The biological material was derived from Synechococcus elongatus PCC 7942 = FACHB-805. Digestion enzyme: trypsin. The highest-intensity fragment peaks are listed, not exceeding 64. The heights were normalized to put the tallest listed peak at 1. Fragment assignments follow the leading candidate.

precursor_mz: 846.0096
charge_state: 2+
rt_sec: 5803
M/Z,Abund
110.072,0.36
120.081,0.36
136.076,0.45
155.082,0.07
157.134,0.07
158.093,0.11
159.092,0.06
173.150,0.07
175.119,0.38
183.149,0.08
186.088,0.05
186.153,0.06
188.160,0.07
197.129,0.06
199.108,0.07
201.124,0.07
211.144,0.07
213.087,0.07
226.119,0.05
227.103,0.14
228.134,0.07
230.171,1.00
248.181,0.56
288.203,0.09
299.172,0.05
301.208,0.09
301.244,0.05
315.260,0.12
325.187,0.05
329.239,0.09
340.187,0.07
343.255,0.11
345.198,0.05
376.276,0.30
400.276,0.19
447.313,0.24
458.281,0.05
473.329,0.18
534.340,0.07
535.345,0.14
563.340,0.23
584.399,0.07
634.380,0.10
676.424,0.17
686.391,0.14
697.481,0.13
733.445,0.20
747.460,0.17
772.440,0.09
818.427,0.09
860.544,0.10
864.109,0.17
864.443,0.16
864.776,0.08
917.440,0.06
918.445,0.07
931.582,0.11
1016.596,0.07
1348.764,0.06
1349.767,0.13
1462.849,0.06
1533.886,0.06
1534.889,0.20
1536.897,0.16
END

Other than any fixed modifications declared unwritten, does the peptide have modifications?
Yes, specifically a TMT 6/10/11-plex tag on the N-terminus.

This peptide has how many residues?
Number of residues: 13.

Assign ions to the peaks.
120.081 -> F immonium | 136.076 -> Y immonium | 158.093 -> y1-NH3 | 175.119 -> y1 | 230.171 -> tag ion | 315.260 -> a1 | 340.187 -> internal-PEL | 343.255 -> b1 | 400.276 -> b2 | 534.340 -> y4 | 535.345 -> a3 | 563.340 -> b3 | 676.424 -> b4 | 747.460 -> b5 | 860.544 -> b6 | 931.582 -> b7 | 1348.764 -> y12

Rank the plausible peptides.
1) [TMT6plex]-LGYLAIAPELFVR (99%)

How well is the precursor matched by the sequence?
+1.5 ppm, based on a calculated m/z of 846.0083.

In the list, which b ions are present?
b1, b2, b3, b4, b5, b6 and b7.

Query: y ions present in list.
y1, y4 and y12.